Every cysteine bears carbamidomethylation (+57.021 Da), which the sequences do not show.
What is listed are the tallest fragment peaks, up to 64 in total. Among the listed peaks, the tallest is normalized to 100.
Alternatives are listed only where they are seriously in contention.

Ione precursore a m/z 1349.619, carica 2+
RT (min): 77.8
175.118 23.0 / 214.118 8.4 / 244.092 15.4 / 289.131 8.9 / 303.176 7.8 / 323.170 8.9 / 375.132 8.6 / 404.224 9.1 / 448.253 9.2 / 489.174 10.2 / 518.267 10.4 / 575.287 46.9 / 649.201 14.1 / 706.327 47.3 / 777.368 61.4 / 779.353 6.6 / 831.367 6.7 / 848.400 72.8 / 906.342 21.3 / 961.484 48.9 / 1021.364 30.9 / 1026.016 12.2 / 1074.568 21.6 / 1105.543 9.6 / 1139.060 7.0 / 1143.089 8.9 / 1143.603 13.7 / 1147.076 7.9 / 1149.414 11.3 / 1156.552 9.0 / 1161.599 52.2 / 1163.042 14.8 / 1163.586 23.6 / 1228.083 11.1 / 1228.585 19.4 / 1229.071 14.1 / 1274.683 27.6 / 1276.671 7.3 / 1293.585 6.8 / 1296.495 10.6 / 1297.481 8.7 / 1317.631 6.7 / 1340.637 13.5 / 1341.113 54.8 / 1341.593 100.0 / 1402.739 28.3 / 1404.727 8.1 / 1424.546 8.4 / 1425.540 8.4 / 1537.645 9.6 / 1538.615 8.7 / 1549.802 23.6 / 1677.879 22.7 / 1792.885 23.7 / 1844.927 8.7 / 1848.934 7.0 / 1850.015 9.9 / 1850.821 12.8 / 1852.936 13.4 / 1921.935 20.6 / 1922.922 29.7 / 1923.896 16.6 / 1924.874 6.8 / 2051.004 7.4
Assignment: NEMNCKEDQFQLSLLAAMGNTQR, very high
Monoisotopic mass: 2697.2309 Da; Share of listed intensity explained: 67%; Bonds covered: 21 of 22; Protein match: Coatomer subunit beta (COPB1, P53618); Position in protein: 680-702; Observed mass: 2697.223 Da; Order not fixed by the main ion series: N1-E2
Peak assignments:
y1+ 175.118
b2+ 244.092
internal-CK 289.131
y2+ 303.176
b3+ 375.132
y3+ 404.224
b4+ 489.174
y4+ 518.267
y5+ 575.287
b5+ 649.201
y6+ 706.327
y7+ 777.368
y8-NH3+ 831.367
y8+ 848.400
b7+ 906.342
y9+ 961.484
b8+ 1021.364
y10+ 1074.568
y19++ 1105.543
b9+ 1149.414
y11+ 1161.599
y21++ 1228.083
y21++ 13C 1228.585
y12+ 1274.683
b10+ 1296.495
prec-NH3++ 1341.113
y13+ 1402.739
b11+ 1424.546
b11+ 13C 1425.540
b12+ 1537.645
y14+ 1549.802
y15+ 1677.879
y16+ 1792.885
b15+ 1850.821
y17+ 1921.935

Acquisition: The sample was taken from Homo sapiens. Experimental condition: extract: whole proteome; method: triplex SILAC (light/medium/heavy), basic reversed-phase fractionation, Q Exactive; silac mix: light lenalidomide 1 uM, medium lenalidomide 10 uM, heavy DMSO; fraction: 16. enzyme=trypsin. How were the ions fragmented? By HCD.